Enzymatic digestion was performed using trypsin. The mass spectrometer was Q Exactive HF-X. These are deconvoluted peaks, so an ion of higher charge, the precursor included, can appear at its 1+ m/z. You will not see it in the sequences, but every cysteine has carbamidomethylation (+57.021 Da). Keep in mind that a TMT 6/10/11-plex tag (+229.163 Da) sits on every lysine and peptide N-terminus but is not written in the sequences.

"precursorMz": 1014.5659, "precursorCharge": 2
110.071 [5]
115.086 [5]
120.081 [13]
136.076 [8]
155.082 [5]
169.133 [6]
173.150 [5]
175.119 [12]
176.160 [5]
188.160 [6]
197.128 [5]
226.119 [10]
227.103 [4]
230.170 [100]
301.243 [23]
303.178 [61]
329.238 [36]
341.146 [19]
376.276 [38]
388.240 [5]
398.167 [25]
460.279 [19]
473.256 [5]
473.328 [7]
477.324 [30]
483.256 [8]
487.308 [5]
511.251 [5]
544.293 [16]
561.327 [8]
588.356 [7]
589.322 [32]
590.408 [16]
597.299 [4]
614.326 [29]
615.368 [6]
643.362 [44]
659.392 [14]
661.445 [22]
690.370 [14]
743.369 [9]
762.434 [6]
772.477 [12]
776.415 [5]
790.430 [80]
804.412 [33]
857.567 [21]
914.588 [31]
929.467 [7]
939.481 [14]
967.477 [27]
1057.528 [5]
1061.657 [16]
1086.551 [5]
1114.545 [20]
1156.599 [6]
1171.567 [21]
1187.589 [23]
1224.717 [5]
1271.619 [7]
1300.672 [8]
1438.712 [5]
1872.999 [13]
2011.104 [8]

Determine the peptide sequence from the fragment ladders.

The precursor at m/z 1014.5659, charge 2+, has a neutral mass of 2027.117 Da.

The y-ion series, read from the C-terminus, with a start of 19.018 (water plus a proton):
y1 376.276: +357.258 = K(+229.16)
y2 477.324: +101.048 = T
y3 590.408: +113.084 = L/I
y4 661.445: +71.037 = A
y6 857.567: +196.122 = a gap that may be P + V (this step gives no order)
y7 914.588: +57.021 = G
y8 1061.657: +147.069 = F
y9 1224.717: +163.060 = Y
End of the y ladder to MH+: 803.41 = an open gap

b ladder as read from the N-terminus, with a proton (1.007) as the base:
b1 329.238: +328.231 = V with the terminal +229.16
b2 460.279: +131.041 = M
b3 589.322: +129.043 = E
b4 690.370: +101.048 = T
b5 804.412: +114.042 = N
b6 967.477: +163.065 = Y
b7 1114.545: +147.068 = F
b8 1171.567: +57.022 = G

Partial sequence: VMETNYFG[196.122]ALTK. Each L may be isoleucine.

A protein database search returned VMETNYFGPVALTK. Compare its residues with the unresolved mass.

Gap 196.122 -> PV (196.121)
Its calculated mass is 2027.117 Da, and the precursor gives 2027.117.

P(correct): 99%
Interpreted peaks:
376.276	y1
477.324	y2
590.408	y3
661.445	y4
857.567	y6
914.588	y7
1061.657	y8
1224.717	y9
329.238	b1
460.279	b2
589.322	b3
690.370	b4
804.412	b5
967.477	b6
1114.545	b7
1171.567	b8
776.415	y12-17(2+)
301.243	a1
561.327	a3
939.481	a6
1086.551	a7
155.082	internal GP
169.133	internal PV-28
197.128	internal PV
120.081	immonium F
136.076	immonium Y
230.170	whole tag